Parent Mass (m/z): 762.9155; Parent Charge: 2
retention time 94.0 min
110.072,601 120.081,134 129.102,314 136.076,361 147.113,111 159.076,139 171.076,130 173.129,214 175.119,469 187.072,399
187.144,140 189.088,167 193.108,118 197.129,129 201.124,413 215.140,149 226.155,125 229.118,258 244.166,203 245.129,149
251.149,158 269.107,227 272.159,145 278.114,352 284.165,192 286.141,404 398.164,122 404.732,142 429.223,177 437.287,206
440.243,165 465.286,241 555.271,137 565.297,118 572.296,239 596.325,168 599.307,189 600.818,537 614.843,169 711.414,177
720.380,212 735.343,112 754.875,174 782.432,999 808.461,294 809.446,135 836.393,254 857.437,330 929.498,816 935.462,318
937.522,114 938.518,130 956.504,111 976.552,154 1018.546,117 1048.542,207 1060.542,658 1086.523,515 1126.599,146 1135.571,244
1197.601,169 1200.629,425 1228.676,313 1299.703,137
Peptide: LTLHMFPLPYHR
Reliability: high
Elemental formula: C73H109N19O15S
Calculated monoisotopic mass: 1523.8071 Da
Intensity explained: 36%
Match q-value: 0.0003
Observed mass: 1523.816 Da
Annotation: 175.12 = y1, 572.30 = y4, 782.43 = y6, 929.50 = y7, 1060.54 = y8, 1197.60 = y9, 599.31 = y9^2+, 215.14 = b2, 465.29 = b4, 596.33 = b5, 555.27 = y4-NH3, 197.13 = b2-H2O, 187.14 = a2, 437.29 = a4, 110.07 = H immonium, 120.08 = F immonium, 136.08 = Y immonium

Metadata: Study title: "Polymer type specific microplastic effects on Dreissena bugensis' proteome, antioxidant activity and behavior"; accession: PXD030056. The sample under study is from Dreissena rostriformis bugensis. Quagga mussels (Dreissena bugensis) were exposed for nine days to microplastic particles of polyamide, polyethylene terephthalate, polystyrene or polylactic acid, or to ground mussel shell as a natural particle control. Behaviour, antioxidant enzyme activity and the digestive gland proteome were compared between exposure groups. Conditions of this sample: material: digestive gland. Protein digestion was performed with trypsin. Data acquired on Q Exactive HF-X.